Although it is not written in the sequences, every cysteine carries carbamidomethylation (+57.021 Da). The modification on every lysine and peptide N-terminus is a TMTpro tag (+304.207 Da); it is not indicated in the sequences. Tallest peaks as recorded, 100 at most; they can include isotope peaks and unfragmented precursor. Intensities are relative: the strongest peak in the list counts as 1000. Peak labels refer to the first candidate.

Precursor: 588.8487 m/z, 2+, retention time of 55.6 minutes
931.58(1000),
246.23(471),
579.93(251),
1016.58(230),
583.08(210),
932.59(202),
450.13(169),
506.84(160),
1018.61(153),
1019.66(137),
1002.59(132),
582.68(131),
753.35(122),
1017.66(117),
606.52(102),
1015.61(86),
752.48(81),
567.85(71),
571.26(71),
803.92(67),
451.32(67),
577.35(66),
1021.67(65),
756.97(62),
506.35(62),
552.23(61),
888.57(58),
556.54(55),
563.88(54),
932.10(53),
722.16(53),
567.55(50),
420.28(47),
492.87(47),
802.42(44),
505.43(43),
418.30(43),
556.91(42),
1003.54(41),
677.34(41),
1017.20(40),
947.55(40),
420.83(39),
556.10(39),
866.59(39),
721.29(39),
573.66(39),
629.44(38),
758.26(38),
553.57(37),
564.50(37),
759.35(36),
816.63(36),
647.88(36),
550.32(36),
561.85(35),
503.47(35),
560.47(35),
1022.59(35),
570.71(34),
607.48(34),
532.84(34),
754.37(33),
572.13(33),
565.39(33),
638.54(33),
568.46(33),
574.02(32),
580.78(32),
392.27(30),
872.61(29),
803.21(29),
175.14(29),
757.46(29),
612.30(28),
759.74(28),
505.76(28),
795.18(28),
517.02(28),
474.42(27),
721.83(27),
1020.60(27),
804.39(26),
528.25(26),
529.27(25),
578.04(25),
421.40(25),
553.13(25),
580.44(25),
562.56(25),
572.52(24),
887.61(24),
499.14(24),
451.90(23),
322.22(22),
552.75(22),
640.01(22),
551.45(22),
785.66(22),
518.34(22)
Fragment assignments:
m/z 175.14: y1+ +R
m/z 246.23: y2+ +A
m/z 571.26: y5+ +PLD
m/z 392.27: b1+ +S
m/z 505.43: b2+ +L
m/z 606.52: b3+ +T
m/z 816.63: b5+ +PL
m/z 931.58: b6+ +D
m/z 1002.59: b7+ +A
m/z 579.93: parent-H2O++
m/z 572.13: y5+ M+1
m/z 607.48: b3+ M+1
m/z 1003.54: b7+ M+1
First choice: SLTPLDAR, probability 95%
Mass error: -0.5 ppm; Backbone bonds with an ion: 6 of 7; Protein: Dimethyladenosine transferase 2, mitochondrial (TFB2M, Q9H5Q4); Location: 341-348

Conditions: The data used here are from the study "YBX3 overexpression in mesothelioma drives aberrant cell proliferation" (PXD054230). Material from Homo sapiens was analysed. Digestion protease: trypsin. The spectra come from Orbitrap Fusion Lumos, and fragmentation was by CID. Expect fragment mass errors of up to 0.5 m/z.